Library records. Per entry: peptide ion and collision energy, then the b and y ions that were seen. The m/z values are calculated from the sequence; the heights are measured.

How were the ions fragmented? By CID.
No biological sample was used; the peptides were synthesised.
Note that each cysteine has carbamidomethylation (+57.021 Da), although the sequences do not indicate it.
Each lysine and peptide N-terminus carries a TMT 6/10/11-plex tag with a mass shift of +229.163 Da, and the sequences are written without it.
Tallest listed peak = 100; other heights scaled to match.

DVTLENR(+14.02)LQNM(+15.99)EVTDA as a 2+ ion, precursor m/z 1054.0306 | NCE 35
<345.197, 11> [b1]
<444.266, 7> [b2]
<545.313, 7> [b3]
<656.875, 6> [b9^2]
<658.397, 10> [b4]
<713.896, 13> [b10^2]
<787.440, 39> [b5]
<795.319, 2> [y7]
<851.935, 32> [b12^2]
<901.469, 3> [b13^2]
<901.483, 86> [b6]
<923.378, 2> [y8]
<951.993, 23> [b14^2]
<1009.507, 100> [b15^2]
<1036.462, 4> [y9]
<1071.600, 7> [b7]
<1184.684, 9> [b8]
<1206.578, 2> [y10]
<1312.742, 17> [b9]
<1320.621, 16> [y11]
<1426.785, 6> [b10]
<1449.664, 5> [y12]
<1562.748, 3> [y13]
<1573.821, 1> [b11]
<1663.796, 5> [y14]
<1702.863, 1> [b12]
<1762.864, 7> [y15]

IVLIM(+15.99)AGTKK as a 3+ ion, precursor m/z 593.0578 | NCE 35
<188.642, 4> [y1^2]
<343.254, 52> [b1]
<367.270, 27> [y2^2]
<376.276, 30> [y1]
<417.794, 11> [y3^2]
<442.323, 46> [b2]
<446.305, 41> [y4^2]
<481.824, 39> [y5^2]
<555.407, 59> [b3]
<611.883, 23> [y7^2]
<668.491, 80> [b4]
<701.449, 41> [b9^2]
<717.960, 100> [y9^2]
<733.534, 11> [y2]
<815.526, 11> [b5]
<834.581, 4> [y3]
<886.563, 7> [b6]
<891.603, 11> [y4]
<943.585, 2> [b7]
<962.640, 7> [y5]
<1044.632, 2> [b8]
<1109.675, 2> [y6]

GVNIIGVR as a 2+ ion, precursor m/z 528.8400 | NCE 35
<175.119, 34> [y1]
<274.187, 2> [y2]
<279.192, 1> [y5^2]
<287.192, 13> [b1]
<331.209, 8> [y3]
<386.260, 12> [b2]
<444.293, 12> [y4]
<500.303, 43> [b3]
<557.377, 8> [y5]
<613.387, 100> [b4]
<671.420, 24> [y6]
<726.471, 73> [b5]
<770.488, 11> [y7]
<783.493, 90> [b6]
<882.561, 50> [b7]

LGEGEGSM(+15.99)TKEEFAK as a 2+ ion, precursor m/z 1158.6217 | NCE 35
<343.254, 9> [b1]
<376.276, 38> [y1]
<400.276, 18> [b2]
<447.313, 25> [y2]
<529.318, 73> [b3]
<586.340, 17> [b4]
<594.381, 59> [y3]
<655.890, 5> [y7^2]
<715.382, 100> [b5]
<723.424, 60> [y4]
<732.892, 8> [b10^2]
<772.404, 18> [b6]
<797.413, 10> [b11^2]
<801.434, 42> [y10^2]
<852.466, 31> [y5]
<859.436, 20> [b7]
<861.935, 78> [b12^2]
<865.955, 4> [y11^2]
<894.466, 86> [y12^2]
<935.469, 25> [b13^2]
<958.987, 6> [y13^2]
<970.987, 53> [b14^2]
<987.498, 89> [y14^2]
<1006.471, 7> [b8]
<1107.519, 5> [b9]
<1209.724, 22> [y6]
<1310.772, 29> [y7]
<1457.807, 8> [y8]
<1464.777, 12> [b10]
<1544.839, 10> [y9]
<1593.819, 37> [b11]
<1601.861, 49> [y10]
<1722.862, 36> [b12]
<1730.904, 2> [y11]
<1787.925, 28> [y12]
<1869.930, 12> [b13]
<1916.968, 4> [y13]
<1940.968, 19> [b14]
<1973.989, 13> [y14]

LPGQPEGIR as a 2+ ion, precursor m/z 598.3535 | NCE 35
<175.119, 3> [y1]
<343.254, 49> [b1]
<345.224, 18> [y3]
<427.230, 1> [y8^2]
<497.328, 2> [b3]
<571.320, 6> [y5]
<625.387, 15> [b4]
<756.400, 2> [y7]
<851.482, 17> [b6]
<853.453, 100> [y8]
<908.504, 4> [b7]
<1021.588, 7> [b8]

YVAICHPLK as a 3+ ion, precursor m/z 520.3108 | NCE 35
<293.710, 19> [y3^2]
<362.239, 5> [y4^2]
<376.276, 20> [y1]
<442.255, 15> [y5^2]
<487.260, 30> [b6^2]
<489.360, 17> [y2]
<492.302, 1> [b2]
<535.786, 1> [b7^2]
<563.339, 6> [b3]
<586.413, 100> [y3]
<592.328, 4> [b8^2]
<676.423, 19> [b4]
<723.471, 4> [y4]
<836.454, 40> [b5]
<883.502, 2> [y5]
<973.513, 7> [b6]

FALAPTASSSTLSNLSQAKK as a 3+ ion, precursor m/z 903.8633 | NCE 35
<367.270, 1> [y2^2]
<376.276, 11> [y1]
<377.239, 16> [b1]
<402.789, 3> [y3^2]
<448.276, 31> [b2]
<466.818, 1> [y4^2]
<510.334, 6> [y5^2]
<561.360, 54> [b3]
<566.876, 5> [y6^2]
<623.898, 6> [y7^2]
<632.397, 100> [b4]
<667.414, 11> [y8^2]
<723.956, 9> [y9^2]
<729.450, 2> [b5]
<733.534, 12> [y2]
<774.480, 5> [y10^2]
<804.571, 14> [y3]
<817.996, 8> [y11^2]
<830.497, 8> [b6]
<861.512, 12> [y12^2]
<932.629, 10> [y4]
<940.546, 5> [y14^2]
<988.567, 6> [b8]
<991.070, 8> [y15^2]
<1019.661, 30> [y5]
<1039.597, 96> [y16^2]
<1075.115, 39> [y17^2]
<1075.599, 46> [b9]
<1131.657, 32> [y18^2]
<1132.745, 13> [y6]
<1162.631, 4> [b10]
<1167.657, 60> [b19^2]
<1246.788, 12> [y7]
<1263.678, 5> [b11]
<1333.820, 21> [y8]
<1376.762, 4> [b12]
<1446.904, 6> [y9]
<1463.794, 3> [b13]
<1547.952, 2> [y10]
<1577.837, 2> [b14]
<1634.984, 1> [y11]
<1690.921, 4> [b15]
<1809.048, 1> [y13]
<1906.012, 1> [b17]

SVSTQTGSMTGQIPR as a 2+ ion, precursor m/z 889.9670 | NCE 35
<272.172, 16> [y2]
<317.202, 32> [b1]
<385.256, 5> [y3]
<416.271, 37> [b2]
<473.742, 16> [y9^2]
<503.303, 32> [b3]
<513.314, 11> [y4]
<570.336, 16> [y5]
<588.296, 5> [y11^2]
<604.350, 21> [b4]
<671.383, 32> [y6]
<682.335, 5> [y13^2]
<731.870, 11> [y14^2]
<732.409, 63> [b5]
<802.424, 26> [y7]
<833.457, 58> [b6]
<946.477, 63> [y9]
<977.510, 21> [b8]
<1047.525, 79> [y10]
<1108.551, 26> [b9]
<1175.584, 42> [y11]
<1209.598, 26> [b10]
<1266.620, 5> [b11]
<1276.631, 47> [y12]
<1363.663, 100> [y13]
<1394.678, 32> [b12]
<1462.732, 32> [y14]
<1507.762, 42> [b13]
<1604.815, 21> [b14]

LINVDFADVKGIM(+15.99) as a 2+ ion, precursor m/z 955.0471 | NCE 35
<343.254, 17> [b1]
<456.338, 20> [b2]
<570.381, 27> [b3]
<669.450, 24> [b4]
<670.360, 6> [y10^2]
<693.417, 10> [y4]
<727.382, 2> [y11^2]
<783.924, 6> [y12^2]
<784.477, 92> [b5]
<787.471, 76> [b10^2]
<792.485, 40> [y5]
<815.982, 44> [b11^2]
<872.524, 98> [b12^2]
<907.512, 8> [y6]
<931.545, 16> [b6]
<978.549, 7> [y7]
<1002.582, 15> [b7]
<1117.609, 100> [b8]
<1125.618, 37> [y8]
<1216.677, 16> [b9]
<1240.645, 17> [y9]
<1339.713, 6> [y10]
<1453.756, 12> [y11]
<1566.840, 8> [y12]
<1573.935, 1> [b10]